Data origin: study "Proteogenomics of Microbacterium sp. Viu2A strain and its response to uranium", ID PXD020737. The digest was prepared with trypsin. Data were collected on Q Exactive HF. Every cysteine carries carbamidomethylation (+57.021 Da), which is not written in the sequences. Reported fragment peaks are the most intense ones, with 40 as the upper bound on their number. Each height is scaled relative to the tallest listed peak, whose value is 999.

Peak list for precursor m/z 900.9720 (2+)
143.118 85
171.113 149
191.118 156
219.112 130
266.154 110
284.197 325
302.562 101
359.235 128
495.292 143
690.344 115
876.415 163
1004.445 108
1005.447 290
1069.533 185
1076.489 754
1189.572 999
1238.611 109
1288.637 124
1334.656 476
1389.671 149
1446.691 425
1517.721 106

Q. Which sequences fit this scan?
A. AVLAGTVIAEADESDLAR (99%)

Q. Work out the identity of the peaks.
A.
| m/z | ion |
|---|---|
| 1189.57 | y11 |
| 1076.49 | y10 |
| 1446.69 | y14 |
| 284.20 | b3 |
| 1005.45 | y9 |
| 876.42 | y8 |
| 171.11 | b2 |
| 1389.67 | y13 |
| 495.29 | b6-H2O |
| 359.24 | y3 |
| 1288.64 | y12 |
| 690.34 | y6 |
| 1517.72 | y15 |
| 143.12 | a2 |

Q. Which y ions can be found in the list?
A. y3, y6, y8, y9, y10, y11, y12, y13, y14 and y15.

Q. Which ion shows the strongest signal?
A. The signal at m/z 1189.572 corresponds to y11, namely the last 11 residues (IAEADESDLAR), charge 1+.

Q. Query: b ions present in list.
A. b2 and b3.

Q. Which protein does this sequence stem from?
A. DUF427 domain-containing protein (F6W70_16340, A0AAD3X1X7, Microbacterium maritypicum), residues 3 to 20; it is shared, with other genes numbering 2.